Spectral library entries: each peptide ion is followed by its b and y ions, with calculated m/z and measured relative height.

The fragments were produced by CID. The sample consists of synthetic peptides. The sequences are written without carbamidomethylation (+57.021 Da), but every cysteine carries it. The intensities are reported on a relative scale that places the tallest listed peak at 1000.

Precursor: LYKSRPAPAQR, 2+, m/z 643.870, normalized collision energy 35
277.155(30) <b2>
303.178(10) <y2>
324.695(10) <b5(2+)>
373.221(20) <b6(2+)>
398.233(120) <y7(2+)>
405.250(60) <b3>
441.749(120) <y8(2+)>
457.266(20) <b8(2+)>
471.267(330) <y4>
492.282(120) <b4>
492.785(70) <b9(2+)>
505.796(150) <y9(2+)>
542.305(60) <y5>
556.814(100) <b10(2+)>
587.328(120) <y10(2+)>
639.357(1000) <y6>
648.383(120) <b5>
745.436(30) <b6>
795.458(50) <y7>
816.473(280) <b7>
882.490(40) <y8>
913.525(40) <b8>
984.562(150) <b9>
1010.585(10) <y9>
1112.621(600) <b10>

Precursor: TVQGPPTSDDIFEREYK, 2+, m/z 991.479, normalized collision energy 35
310.176(84) <y2>
329.182(12) <b3>
386.203(12) <b4>
580.309(12) <b6>
595.320(229) <y4>
681.357(36) <b7>
724.362(84) <y5>
750.354(84) <y12(2+)>
768.389(24) <b8>
772.373(12) <b14(2+)>
798.881(988) <y13(2+)>
827.391(1000) <y14(2+)>
836.894(36) <b15(2+)>
871.431(229) <y6>
883.416(735) <b9>
891.421(181) <y15(2+)>
918.426(108) <b16(2+)>
940.955(84) <y16(2+)>
984.515(229) <y7>
1099.542(482) <y8>
1111.527(36) <b11>
1214.569(96) <y9>
1258.595(12) <b12>
1301.601(145) <y10>
1387.638(48) <b13>
1402.649(36) <y11>
1499.701(193) <y12>
1543.739(36) <b14>
1596.754(229) <y13>
1653.776(217) <y14>
1672.781(169) <b15>
1781.834(12) <y15>
1835.845(36) <b16>

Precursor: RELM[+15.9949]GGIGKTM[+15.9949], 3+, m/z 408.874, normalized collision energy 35
166.053(30) <y1>
273.639(140) <b4(2+)>
283.154(100) <y5(2+)>
302.150(80) <b5(2+)>
311.665(30) <y6(2+)>
330.660(290) <b6(2+)>
340.176(90) <y7(2+)>
387.202(550) <b7(2+)>
395.196(30) <y3>
399.235(110) <b3>
415.713(20) <b8(2+)>
452.217(1000) <y4>
530.284(40) <b10(2+)>
546.270(70) <b4>
565.301(170) <y5>
603.292(30) <b5>
622.323(20) <y6>
660.313(270) <b6>
679.344(90) <y7>

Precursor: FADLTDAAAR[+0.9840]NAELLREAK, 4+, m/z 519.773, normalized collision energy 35
218.150(30) <y2>
219.113(60) <b2>
243.825(10) <y6(3+)>
286.840(20) <y7(3+)>
308.692(10) <y5(2+)>
310.519(10) <y8(3+)>
334.140(60) <b3>
348.533(10) <y9(3+)>
365.235(20) <y6(2+)>
400.895(70) <y10(3+)>
424.574(270) <y11(3+)>
429.756(140) <y7(2+)>
447.224(100) <b4>
448.253(330) <y12(3+)>
465.274(80) <y8(2+)>
471.932(290) <y13(3+)>
503.294(300) <y4>
510.274(630) <y14(3+)>
543.957(60) <y15(3+)>
548.271(40) <b5>
574.273(30) <b11(2+)>
581.651(40) <y16(3+)>
600.838(320) <y10(2+)>
609.791(40) <b12(2+)>
616.378(30) <y5>
619.994(150) <y17(3+)>
620.315(110) <b17(3+)>
636.357(1000) <y11(2+)>
643.673(10) <y18(3+)>
643.994(50) <b18(3+)>
663.298(490) <b6>
671.875(630) <y12(2+)>
674.312(30) <b13(2+)>
707.394(90) <y13(2+)>
729.462(30) <y6>
730.854(30) <b14(2+)>
734.336(240) <b7>
764.908(90) <y14(2+)>
787.396(40) <b15(2+)>
805.373(130) <b8>
815.431(110) <y15(2+)>
858.504(10) <y7>
876.410(40) <b9>

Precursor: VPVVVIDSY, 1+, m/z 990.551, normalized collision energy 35
296.197(190) <b3>
384.140(20) <y3>
395.265(660) <b4>
494.334(680) <b5>
497.224(30) <y4>
596.293(60) <y5>
607.418(650) <b6>
695.361(120) <y6>
722.445(1000) <b7>
809.477(460) <b8>
891.482(50) <y8>

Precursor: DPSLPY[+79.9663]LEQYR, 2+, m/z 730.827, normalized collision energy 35
300.119(50) <b3>
354.687(20) <y5(2+)>
413.203(90) <b4>
524.729(180) <y7(2+)>
581.271(90) <y8(2+)>
595.283(20) <y4>
624.787(60) <y9(2+)>
673.313(130) <y10(2+)>
708.367(200) <y5>
866.370(20) <b7>
951.397(40) <y6>
1048.450(1000) <y7>
1161.534(40) <y8>
1248.566(20) <y9>
1286.534(30) <b10>

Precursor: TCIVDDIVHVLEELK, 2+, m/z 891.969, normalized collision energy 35
262.086(104) <b2>
375.170(250) <b3>
389.239(83) <y3>
474.238(83) <b4>
483.785(42) <y8(2+)>
518.282(208) <y4>
527.255(21) <b9(2+)>
540.327(62) <y9(2+)>
589.265(62) <b5>
597.840(125) <y10(2+)>
631.366(438) <y5>
633.332(104) <b11(2+)>
655.354(125) <y11(2+)>
697.853(21) <b12(2+)>
704.292(188) <b6>
730.435(417) <y6>
761.430(333) <y13(2+)>
762.374(167) <b13(2+)>
817.376(312) <b7>
818.916(125) <b14(2+)>
841.445(104) <y14(2+)>
867.493(1000) <y7>
916.444(125) <b8>
966.562(583) <y8>
1053.503(396) <b9>
1079.646(292) <y9>
1152.572(417) <b10>
1194.673(479) <y10>
1265.656(292) <b11>
1309.700(646) <y11>
1394.698(375) <b12>
1408.768(458) <y12>
1521.852(250) <y13>
1523.741(292) <b13>
1636.825(104) <b14>

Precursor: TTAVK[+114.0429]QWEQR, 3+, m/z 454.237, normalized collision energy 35
175.119(80) <y1>
203.103(150) <b2>
274.140(20) <b3>
303.178(60) <y2>
308.177(20) <b5(2+)>
309.653(40) <y4(2+)>
372.206(40) <b6(2+)>
373.208(70) <b4>
432.220(110) <y3>
465.246(10) <b7(2+)>
494.752(160) <y6(2+)>
544.286(180) <y7(2+)>
579.804(1000) <y8(2+)>
615.346(30) <b5>
618.299(110) <y4>
630.328(70) <y9(2+)>
743.405(20) <b6>
746.358(20) <y5>

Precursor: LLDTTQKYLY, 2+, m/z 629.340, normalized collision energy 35
182.081(110) <y1>
227.175(60) <b2>
295.165(160) <y2>
342.202(60) <b3>
443.250(50) <b4>
458.229(40) <y3>
482.261(410) <b8(2+)>
516.256(110) <y8(2+)>
538.803(790) <b9(2+)>
544.298(50) <b5>
572.798(30) <y9(2+)>
586.324(80) <y4>
672.356(80) <b6>
714.382(110) <y5>
800.451(80) <b7>
815.430(90) <y6>
916.477(70) <y7>
963.515(640) <b8>
1031.504(240) <y8>
1076.599(1000) <b9>

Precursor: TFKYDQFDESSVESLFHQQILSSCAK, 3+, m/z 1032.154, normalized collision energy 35
328.158(15) <b5(2+)>
377.218(31) <b3>
378.181(46) <y3>
389.710(46) <y7(2+)>
392.187(46) <b6(2+)>
517.769(31) <y9(2+)>
523.235(92) <b8(2+)>
540.282(92) <b4>
552.245(292) <y5>
586.298(308) <y10(2+)>
587.756(123) <b9(2+)>
631.272(139) <b10(2+)>
655.309(169) <b5>
659.832(108) <y11(2+)>
665.329(277) <y6>
674.788(31) <b11(2+)>
716.374(185) <y12(2+)>
724.322(262) <b12(2+)>
759.890(262) <y13(2+)>
778.413(200) <y7>
783.367(215) <b6>
788.844(154) <b13(2+)>
824.412(108) <y14(2+)>
832.360(154) <b14(2+)>
873.946(169) <y15(2+)>
888.902(139) <b15(2+)>
906.471(262) <y8>
917.462(200) <y16(2+)>
930.436(246) <b7>
960.978(323) <y17(2+)>
962.436(154) <b16(2+)>
1034.530(31) <y9>
1045.463(139) <b8>
1083.013(323) <y19(2+)>
1094.995(185) <b18(2+)>
1156.547(692) <y20(2+)>
1159.024(215) <b19(2+)>
1171.589(369) <y10>
1174.505(169) <b9>
1215.566(185) <b20(2+)>
1220.576(492) <y21(2+)>
1261.537(92) <b10>
1272.108(400) <b21(2+)>
1278.090(1000) <y22(2+)>
1315.624(62) <b22(2+)>
1318.657(354) <y11>
1348.569(123) <b11>
1359.621(908) <y23(2+)>
1423.669(200) <y24(2+)>
1431.741(77) <y12>
1439.155(62) <b24(2+)>
1447.638(169) <b12>
1474.674(139) <b25(2+)>
1497.203(15) <y25(2+)>
1518.773(77) <y13>
1576.680(92) <b13>
1647.816(46) <y14>
1663.712(15) <b14>
1923.865(46) <b16>